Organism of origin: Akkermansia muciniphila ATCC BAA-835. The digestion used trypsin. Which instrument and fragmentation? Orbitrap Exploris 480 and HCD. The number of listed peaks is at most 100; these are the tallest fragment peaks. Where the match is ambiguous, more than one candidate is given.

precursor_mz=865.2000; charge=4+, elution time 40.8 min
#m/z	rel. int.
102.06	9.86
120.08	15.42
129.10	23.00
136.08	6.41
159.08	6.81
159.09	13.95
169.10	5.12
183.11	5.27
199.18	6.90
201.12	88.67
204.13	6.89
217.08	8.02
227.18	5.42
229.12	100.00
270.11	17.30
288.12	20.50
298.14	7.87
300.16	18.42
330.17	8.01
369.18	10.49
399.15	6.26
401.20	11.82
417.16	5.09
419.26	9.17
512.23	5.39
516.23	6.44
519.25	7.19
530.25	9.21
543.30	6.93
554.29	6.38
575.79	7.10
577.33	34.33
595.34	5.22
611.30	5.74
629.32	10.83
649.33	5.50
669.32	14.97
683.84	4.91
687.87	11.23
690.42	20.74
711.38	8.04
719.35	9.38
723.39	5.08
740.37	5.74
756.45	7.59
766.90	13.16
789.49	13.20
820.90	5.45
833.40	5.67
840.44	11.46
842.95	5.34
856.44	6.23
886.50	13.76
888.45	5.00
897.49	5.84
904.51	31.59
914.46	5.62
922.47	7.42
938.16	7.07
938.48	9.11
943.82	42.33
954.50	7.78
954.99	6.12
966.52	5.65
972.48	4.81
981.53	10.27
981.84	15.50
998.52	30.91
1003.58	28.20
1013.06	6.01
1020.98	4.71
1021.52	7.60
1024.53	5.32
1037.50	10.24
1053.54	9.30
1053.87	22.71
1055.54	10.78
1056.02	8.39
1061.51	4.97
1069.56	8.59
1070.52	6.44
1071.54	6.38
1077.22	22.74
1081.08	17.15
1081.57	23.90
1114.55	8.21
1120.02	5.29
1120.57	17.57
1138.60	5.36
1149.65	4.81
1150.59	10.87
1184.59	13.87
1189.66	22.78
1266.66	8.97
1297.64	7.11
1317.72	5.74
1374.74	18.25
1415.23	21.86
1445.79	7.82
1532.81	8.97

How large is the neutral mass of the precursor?
3456.771 Da = 4 × (m/z − 1.00728).

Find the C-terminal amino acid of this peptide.
Lysine, K.

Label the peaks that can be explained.
b(2): 229.12
a(2): 201.12
y(28)^3: 943.82
y(6): 577.33
y(9): 904.51
y(10): 1003.58
y(1)-H2O: 129.10
y(11): 1189.66
y(32)^3: 1077.22
y(31)^3+i: 1053.87
y(28)^2: 1415.23
y(7): 690.42
int. EAS: 288.12
b(3): 300.16
y(13): 1374.74
int. DPG: 270.11
y(21)^2: 1081.08
Imm-F: 120.08
Imm-W: 159.09
y(9)-H2O: 886.50
y(8): 789.49
y(15)^2: 766.90
int. ASEL: 401.20
y(16)^2: 840.44
y(13)^2: 687.87
b(6): 629.32
b(4)-H2O: 369.18
Imm-E: 102.06
y(31)^3: 1053.54
y(4): 419.26
y(25)^2: 1266.66
y(15): 1532.81
int. SE: 217.08
int. SEL: 330.17
int. PAE: 298.14
y(14): 1445.79
y(18)^2: 954.50
b(13): 1297.64
y(2): 204.13
int. AS: 159.08
b(5): 516.23
int. PAEGAK: 554.29
y(12): 1317.72
b(6)-H2O: 611.30
b(17)^2: 833.40
b(13)^2: 649.33
y(30)^3: 1024.53
y(11)^2: 595.34
int. PA: 169.10
int. EASE: 417.16
y(14)^2: 723.39

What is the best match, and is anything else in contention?
VEASELPAEGAKDPGVDLFSAGQWVDVIGTSKGK
Confidence: 90%

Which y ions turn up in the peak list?
y2, y4, y6, y7, y8, y9, y10, y11, y12, y13, y14, y15, y16, y18, y21, y25, y28, y30, y31 and y32.

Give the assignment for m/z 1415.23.
Peak m/z 1415.23 -> y(28)^2: the last 28 residues (PAEGAKDPGVDLFSAGQWVDVIGTSKGK), charge 2+.